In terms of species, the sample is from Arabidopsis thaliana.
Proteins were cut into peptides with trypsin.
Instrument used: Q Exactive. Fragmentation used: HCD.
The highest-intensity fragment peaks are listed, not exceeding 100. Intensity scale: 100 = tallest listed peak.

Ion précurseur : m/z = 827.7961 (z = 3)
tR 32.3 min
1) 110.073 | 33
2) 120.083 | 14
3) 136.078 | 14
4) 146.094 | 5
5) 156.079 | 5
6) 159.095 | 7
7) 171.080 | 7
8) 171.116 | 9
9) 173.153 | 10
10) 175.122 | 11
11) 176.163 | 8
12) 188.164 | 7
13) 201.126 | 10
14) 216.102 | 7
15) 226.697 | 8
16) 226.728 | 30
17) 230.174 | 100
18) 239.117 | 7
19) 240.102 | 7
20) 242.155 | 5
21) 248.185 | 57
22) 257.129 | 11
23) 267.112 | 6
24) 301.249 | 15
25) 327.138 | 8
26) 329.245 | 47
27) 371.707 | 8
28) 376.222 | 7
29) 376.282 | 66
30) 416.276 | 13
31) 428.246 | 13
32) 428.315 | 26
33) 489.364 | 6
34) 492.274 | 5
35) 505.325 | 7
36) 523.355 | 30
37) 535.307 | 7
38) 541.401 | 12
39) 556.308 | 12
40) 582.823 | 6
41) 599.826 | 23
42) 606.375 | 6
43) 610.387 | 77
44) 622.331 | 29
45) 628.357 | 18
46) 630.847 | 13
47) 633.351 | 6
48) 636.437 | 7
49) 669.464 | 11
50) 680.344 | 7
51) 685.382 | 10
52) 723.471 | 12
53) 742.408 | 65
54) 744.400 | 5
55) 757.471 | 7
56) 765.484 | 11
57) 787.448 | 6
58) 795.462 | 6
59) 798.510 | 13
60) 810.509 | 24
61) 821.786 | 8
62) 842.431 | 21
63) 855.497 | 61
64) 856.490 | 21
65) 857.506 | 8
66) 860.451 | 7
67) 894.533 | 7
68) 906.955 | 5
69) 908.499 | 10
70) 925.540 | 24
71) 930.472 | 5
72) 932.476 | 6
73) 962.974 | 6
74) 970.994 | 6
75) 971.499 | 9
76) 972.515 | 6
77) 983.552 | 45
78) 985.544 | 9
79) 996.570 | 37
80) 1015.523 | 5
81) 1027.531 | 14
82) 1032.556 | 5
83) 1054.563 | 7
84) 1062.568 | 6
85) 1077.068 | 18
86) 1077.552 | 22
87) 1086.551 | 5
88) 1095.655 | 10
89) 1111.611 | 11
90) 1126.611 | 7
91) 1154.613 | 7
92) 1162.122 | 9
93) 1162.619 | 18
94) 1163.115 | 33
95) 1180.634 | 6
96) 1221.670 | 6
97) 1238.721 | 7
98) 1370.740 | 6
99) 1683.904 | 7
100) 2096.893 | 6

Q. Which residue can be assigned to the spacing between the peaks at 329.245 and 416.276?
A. The separation is 87.031, consistent with serine (S) at residue mass 87.032.

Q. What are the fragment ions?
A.
  120.083 imm. F
  171.116 internal GL
  201.126 internal TV
  216.102 internal QS
  230.174 whole tag
  242.155 internal LQ
  257.129 internal QQ
  301.249 a1
  327.138 internal PDGG
  329.245 b1
  376.282 y1
  416.276 b2
  523.355 y2
  610.387 y3
  628.357 b4
  633.351 y10-H2O^2
  685.382 b5
  723.471 y4
  742.408 b6
  810.509 y5
  821.786 precursor-H2O^3
  855.497 b7
  856.490 b7 13C
  857.506 b7 13C2
  908.499 y6-NH3
  925.540 y6
  983.552 b8
  996.570 y7
  1077.068 y19^2
  1077.552 y19^2 13C
  1095.655 y8
  1111.611 b9
  1180.634 b10-H2O
  1370.740 y11

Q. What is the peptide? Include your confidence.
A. [TMT6plex]-VSPDGGLQQSSTVADSISFK[TMT6plex]
Estimated probability: 0.99

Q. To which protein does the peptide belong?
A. 2-oxoadipate dioxygenase/decarboxylase, chloroplastic (At1g07040, Q9LMJ7), residues 288 to 307.

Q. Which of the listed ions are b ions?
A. b1, b2, b4, b5, b6, b7, b8 and b9.

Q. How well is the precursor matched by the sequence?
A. Error +20.2 ppm vs. calculated m/z 827.7794.

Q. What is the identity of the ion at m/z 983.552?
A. Assignment for m/z 983.552: b8, i.e. the first 8 residues (VSPDGGLQ), charge 1+.